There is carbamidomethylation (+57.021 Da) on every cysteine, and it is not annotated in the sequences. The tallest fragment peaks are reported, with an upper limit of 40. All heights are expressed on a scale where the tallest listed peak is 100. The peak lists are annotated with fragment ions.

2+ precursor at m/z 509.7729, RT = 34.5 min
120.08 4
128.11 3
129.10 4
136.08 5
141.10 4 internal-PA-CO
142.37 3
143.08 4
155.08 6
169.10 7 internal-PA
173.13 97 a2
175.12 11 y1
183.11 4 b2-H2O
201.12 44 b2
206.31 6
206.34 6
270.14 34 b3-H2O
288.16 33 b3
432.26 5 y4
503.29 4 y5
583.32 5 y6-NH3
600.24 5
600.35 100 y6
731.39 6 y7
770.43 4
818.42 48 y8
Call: SLSMPASLGR (99%)
Modified residues: none
Elemental formula: C42H75N13O14S
Monoisotopic mass: 1017.5277 Da
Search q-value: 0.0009
Observed mass: 1017.531 Da
Termini: one end was not made by the enzyme
Residues whose order the peaks leave open: S1-L2, S7-G9

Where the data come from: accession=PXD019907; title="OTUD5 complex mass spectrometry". Organism: Homo sapiens. Sample details: strain: Hep3B; material: nuclear extract; genotype: stable Flag-OTUD5 overexpression; treatment: bait: Flag-OTUD5; medium: DMEM with 10% FBS; extract: anti-Flag M2 immunoprecipitation. Enzyme: trypsin. Spectra were acquired by HCD fragmentation; the instrument was Q Exactive HF.